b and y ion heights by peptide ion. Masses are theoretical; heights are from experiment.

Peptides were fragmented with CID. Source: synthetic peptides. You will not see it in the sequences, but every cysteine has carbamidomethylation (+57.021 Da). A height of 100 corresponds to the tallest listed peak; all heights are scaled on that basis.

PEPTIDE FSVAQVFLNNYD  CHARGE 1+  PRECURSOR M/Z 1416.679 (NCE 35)
411.151	2 <y(3)>
525.194	5 <y(4)>
533.272	8 <b(5)>
632.340	27 <b(6)>
638.278	24 <y(5)>
779.409	20 <b(7)>
785.346	98 <y(6)>
884.415	86 <y(7)>
892.493	55 <b(8)>
1006.536	100 <b(9)>
1012.473	26 <y(8)>
1083.510	18 <y(9)>
1120.579	67 <b(10)>
1182.579	3 <y(10)>
1269.611	9 <y(11)>
1283.642	67 <b(11)>

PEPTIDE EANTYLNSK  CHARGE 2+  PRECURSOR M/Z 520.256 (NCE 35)
201.087	7 <b(2)>
234.145	18 <y(2)>
348.188	50 <y(3)>
416.178	7 <b(4)>
420.217	14 <y(7)^2>
461.272	100 <y(4)>
579.241	11 <b(5)>
624.335	75 <y(5)>
692.325	14 <b(6)>
725.383	14 <y(6)>
839.426	18 <y(7)>
893.400	4 <b(8)>

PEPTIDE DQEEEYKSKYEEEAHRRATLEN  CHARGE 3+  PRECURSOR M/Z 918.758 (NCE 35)
373.135	12 <b(3)>
502.178	7 <b(4)>
505.209	2 <b(8)^2>
534.289	16 <y(9)^2>
598.810	16 <y(10)^2>
631.221	12 <b(5)>
663.331	23 <y(11)^2>
703.373	12 <y(6)>
715.310	2 <b(11)^2>
727.853	9 <y(12)^2>
779.831	7 <b(12)^2>
794.284	9 <b(6)>
809.384	21 <y(13)^2>
844.352	7 <b(13)^2>
859.474	14 <y(7)>
873.432	23 <y(14)^2>
980.995	70 <y(16)^2>
996.533	5 <y(8)>
1009.411	12 <b(8)>
1026.451	2 <b(16)^2>
1062.527	100 <y(17)^2>
1067.570	5 <y(9)>
1104.501	5 <b(17)^2>
1127.048	70 <y(18)^2>
1137.506	2 <b(9)>
1140.020	2 <b(18)^2>
1190.544	5 <b(19)^2>
1191.570	74 <y(19)^2>
1196.613	5 <y(10)>
1247.086	56 <b(20)^2>
1256.091	60 <y(20)^2>
1320.120	2 <y(21)^2>
1325.656	2 <y(11)>
1429.612	5 <b(11)>
1558.654	5 <b(12)>

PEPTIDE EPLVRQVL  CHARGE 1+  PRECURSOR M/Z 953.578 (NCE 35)
595.356	4 <b(5)>
614.398	1 <y(5)>
723.415	2 <b(6)>
727.482	2 <y(6)>
822.483	7 <b(7)>
824.535	100 <y(7)>